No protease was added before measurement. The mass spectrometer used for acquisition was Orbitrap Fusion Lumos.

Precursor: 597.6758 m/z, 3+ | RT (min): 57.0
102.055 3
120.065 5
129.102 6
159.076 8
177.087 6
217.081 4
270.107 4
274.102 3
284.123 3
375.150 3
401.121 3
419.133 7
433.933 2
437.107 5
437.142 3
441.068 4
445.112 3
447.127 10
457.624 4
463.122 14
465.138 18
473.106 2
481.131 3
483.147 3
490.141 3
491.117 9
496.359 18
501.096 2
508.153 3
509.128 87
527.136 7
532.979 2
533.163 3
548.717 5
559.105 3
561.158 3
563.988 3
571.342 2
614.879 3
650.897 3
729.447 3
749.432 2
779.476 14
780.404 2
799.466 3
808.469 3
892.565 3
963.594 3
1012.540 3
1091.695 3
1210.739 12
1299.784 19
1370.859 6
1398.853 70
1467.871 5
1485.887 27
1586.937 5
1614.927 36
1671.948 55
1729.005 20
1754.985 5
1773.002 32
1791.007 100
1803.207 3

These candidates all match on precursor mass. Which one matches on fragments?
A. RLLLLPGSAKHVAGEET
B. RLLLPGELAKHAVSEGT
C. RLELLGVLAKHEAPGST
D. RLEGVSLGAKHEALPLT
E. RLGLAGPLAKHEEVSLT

B

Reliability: 99%
What each peak is: 102.06: y1-H2O | 120.07: y1 | 159.08: y2-H2O | 177.09: y2 | 217.08: int SE | 274.10: int SEG | 284.12: int PGE | 375.15: y4-H2O | 496.36: b4 | 614.88: b11^2 | 779.48: b7 | 892.57: b8 | 963.59: b9 | 1012.54: y10 | 1091.70: b10 | 1210.74: b11-H2O | 1299.78: b12 | 1370.86: a13 | 1398.85: b13 | 1467.87: b14-H2O | 1485.89: b14 | 1586.94: a15 | 1614.93: b15 | 1671.95: b16 | 1791.01: precursor